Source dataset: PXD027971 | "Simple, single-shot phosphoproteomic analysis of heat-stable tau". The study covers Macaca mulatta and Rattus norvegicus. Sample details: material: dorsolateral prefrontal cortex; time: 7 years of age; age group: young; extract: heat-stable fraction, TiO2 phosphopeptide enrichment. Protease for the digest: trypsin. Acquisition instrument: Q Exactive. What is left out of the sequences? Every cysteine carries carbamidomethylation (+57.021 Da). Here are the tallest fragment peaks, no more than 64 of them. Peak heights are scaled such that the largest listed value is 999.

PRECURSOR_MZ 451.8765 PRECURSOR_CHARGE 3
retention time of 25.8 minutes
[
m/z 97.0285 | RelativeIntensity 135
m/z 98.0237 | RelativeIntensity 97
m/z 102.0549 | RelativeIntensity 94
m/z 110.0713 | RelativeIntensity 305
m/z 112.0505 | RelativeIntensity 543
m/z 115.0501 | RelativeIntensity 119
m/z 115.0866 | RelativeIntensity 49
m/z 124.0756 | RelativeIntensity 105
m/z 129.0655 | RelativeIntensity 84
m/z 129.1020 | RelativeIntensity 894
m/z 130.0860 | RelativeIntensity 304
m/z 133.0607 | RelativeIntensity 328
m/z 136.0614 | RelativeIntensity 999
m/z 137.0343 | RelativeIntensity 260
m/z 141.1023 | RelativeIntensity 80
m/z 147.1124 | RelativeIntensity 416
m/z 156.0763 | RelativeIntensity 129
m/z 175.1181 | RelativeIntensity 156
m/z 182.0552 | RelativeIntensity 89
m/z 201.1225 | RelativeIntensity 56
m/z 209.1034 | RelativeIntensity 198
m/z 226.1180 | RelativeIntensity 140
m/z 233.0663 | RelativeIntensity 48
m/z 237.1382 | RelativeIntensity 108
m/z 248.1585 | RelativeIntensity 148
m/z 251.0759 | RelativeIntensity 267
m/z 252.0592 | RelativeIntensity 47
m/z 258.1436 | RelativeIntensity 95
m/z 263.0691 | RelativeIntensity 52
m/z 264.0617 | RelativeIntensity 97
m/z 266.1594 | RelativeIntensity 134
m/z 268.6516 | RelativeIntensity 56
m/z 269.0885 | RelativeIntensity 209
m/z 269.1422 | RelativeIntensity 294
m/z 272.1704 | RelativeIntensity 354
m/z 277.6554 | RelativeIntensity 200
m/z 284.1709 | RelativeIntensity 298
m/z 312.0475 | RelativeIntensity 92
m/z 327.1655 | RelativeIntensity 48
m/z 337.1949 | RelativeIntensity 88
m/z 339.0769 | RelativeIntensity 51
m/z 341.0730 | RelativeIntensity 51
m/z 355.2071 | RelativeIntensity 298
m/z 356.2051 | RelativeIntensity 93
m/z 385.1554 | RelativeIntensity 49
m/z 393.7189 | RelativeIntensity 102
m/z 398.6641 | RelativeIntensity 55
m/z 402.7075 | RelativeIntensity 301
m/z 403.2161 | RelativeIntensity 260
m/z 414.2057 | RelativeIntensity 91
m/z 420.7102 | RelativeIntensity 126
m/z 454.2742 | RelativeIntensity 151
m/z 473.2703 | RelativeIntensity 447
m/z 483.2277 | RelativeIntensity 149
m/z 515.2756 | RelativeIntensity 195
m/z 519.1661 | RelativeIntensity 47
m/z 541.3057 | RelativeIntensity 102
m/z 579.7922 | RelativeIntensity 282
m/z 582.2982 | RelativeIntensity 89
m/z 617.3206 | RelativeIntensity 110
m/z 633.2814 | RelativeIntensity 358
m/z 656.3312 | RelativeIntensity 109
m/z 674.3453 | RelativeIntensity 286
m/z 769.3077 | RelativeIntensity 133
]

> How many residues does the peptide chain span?
A total of 12 residues.

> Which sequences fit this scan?
* QRES[Phospho]VGGSPQTK, 0.98

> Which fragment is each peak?
102.0549 Imm-E, 129.1020 y1-H2O, 130.0860 y1-NH3, 147.1124 y1, 237.1382 y4^2, 248.1585 y2, 414.2057 b3, 473.2703 y4, 483.2277 b4-H3PO4, 582.2982 b5-H3PO4, 617.3206 y6, 656.3312 y7-H2O, 674.3453 y7

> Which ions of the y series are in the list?
y1, y2, y4, y6 and y7.

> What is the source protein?
Dematin (DMTN, I0FPW9, Macaca mulatta), residues 149 to 160 (other genes whose proteins hold it: 1).